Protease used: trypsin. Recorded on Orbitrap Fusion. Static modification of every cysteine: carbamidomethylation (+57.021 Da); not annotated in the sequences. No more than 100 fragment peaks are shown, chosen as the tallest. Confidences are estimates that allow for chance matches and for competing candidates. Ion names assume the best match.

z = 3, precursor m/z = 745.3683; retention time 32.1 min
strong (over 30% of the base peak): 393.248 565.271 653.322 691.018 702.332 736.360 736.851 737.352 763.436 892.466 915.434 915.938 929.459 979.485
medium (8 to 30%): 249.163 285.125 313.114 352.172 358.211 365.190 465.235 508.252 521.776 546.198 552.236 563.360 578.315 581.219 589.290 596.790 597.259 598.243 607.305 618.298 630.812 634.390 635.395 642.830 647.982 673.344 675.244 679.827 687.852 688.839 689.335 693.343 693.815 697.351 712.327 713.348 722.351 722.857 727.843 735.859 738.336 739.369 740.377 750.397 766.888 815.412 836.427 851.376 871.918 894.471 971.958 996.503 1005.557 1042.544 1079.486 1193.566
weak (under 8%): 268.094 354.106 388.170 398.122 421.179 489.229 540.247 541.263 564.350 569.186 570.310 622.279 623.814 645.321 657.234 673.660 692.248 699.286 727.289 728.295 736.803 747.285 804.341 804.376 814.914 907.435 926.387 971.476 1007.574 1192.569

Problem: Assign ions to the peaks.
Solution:
m/z 508.252: y4
m/z 565.271: y5
m/z 702.332: y6
m/z 815.412: y7
m/z 929.459: y8
m/z 465.235: y8^2+
m/z 1042.544: y9
m/z 521.776: y9^2+
m/z 578.315: y10^2+
m/z 642.830: y11^2+
m/z 871.918: y15^2+
m/z 915.434: y16^2+
m/z 979.485: y17^2+
m/z 691.018: y18^3+
m/z 607.305: b5
m/z 736.360: b6
m/z 851.376: b7
m/z 1079.486: b9
m/z 540.247: b9^2+
m/z 1192.569: b10
m/z 596.790: b10^2+
m/z 653.322: b11^2+
m/z 766.888: b13^2+
m/z 589.290: b5-H2O
m/z 249.163: a2
m/z 739.369: precursor-H2O^3+
m/z 365.190: NIH internal
m/z 915.938: y16^2+ 13C

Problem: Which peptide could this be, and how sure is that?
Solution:
- YLKSDEDVEILNIHGEGFR | 99%